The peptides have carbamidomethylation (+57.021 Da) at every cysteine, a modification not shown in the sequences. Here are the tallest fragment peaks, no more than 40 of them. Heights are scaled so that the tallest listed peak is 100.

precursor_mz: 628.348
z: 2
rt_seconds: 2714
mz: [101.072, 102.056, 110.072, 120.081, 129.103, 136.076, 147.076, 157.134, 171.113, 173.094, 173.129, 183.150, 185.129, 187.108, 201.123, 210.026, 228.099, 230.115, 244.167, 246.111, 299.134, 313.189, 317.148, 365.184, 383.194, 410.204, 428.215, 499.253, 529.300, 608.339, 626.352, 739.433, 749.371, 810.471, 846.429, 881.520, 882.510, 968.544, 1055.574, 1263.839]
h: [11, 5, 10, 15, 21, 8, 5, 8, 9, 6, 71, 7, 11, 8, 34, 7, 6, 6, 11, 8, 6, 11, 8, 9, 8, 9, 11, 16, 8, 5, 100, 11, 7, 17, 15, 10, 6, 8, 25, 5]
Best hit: SISSAALPPSTPK
How sure: secure
Runners-up: nothing close
Formula: C55H94N14O19
Cleavages seen: 8 of 12
Annotated peaks: y_2+ 244.167, y_5+ 529.300, y_6+ 626.352, y_7+ 739.433, y_8+ 810.471, y_9+ 881.520, y_10+ 968.544, y_11+ 1055.574, b_2+ 201.123, y_1-H2O+ 129.103, y_6-H2O+ 608.339, b_5-H2O+ 428.215, b_6-H2O+ 499.253, a_2+ 173.129, internal AL-CO 157.134, internal AL 185.129, internal SSA-H2O 228.099, internal SAA 230.115, internal SSA 246.111, internal SSAA 317.148, internal PPST 383.194

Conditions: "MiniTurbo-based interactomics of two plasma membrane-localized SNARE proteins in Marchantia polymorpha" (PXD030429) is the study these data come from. The material is from Marchantia polymorpha. Digestion enzyme: trypsin. The peptide ions were fragmented by HCD; the mass spectrometer was Q Exactive.